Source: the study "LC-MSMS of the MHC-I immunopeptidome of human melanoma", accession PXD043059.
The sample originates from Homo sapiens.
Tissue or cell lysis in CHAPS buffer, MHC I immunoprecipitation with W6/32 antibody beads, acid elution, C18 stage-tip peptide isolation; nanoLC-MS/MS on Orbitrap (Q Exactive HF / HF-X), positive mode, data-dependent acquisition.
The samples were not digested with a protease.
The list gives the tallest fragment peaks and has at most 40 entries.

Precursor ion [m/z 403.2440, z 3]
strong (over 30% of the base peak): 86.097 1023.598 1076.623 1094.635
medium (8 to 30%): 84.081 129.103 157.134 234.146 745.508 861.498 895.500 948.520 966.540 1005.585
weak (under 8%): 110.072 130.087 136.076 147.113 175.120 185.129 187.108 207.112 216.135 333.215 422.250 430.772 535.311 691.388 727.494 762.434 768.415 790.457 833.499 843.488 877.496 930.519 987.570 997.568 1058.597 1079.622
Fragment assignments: y1 +K = 147.113; y2 +S = 234.146; y3 +V = 333.215; y6 +RKK = 745.508; y7++ +D = 430.772; y8 +Y = 1023.598; y9 +A = 1094.635; b2 +LA = 185.129; y1-H2O = 129.103; y1-NH3 = 130.087; y2-H2O = 216.135; y6-H2O = 727.494; y8-H2O = 1005.585; y9-H2O = 1076.623; a2 = 157.134; internal VS = 187.108; Imm-K-NH3 = 84.081; Imm-L/I = 86.097; Imm-Y = 136.076
First choice: LAYDRKKVSK
Certainty: near certain, 99%
Not ruled out: none in contention
PTMs: none
Theoretical neutral mass: 1206.7085 Da
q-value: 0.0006
Taxon: Homo sapiens
Neutral mass: 1206.710 Da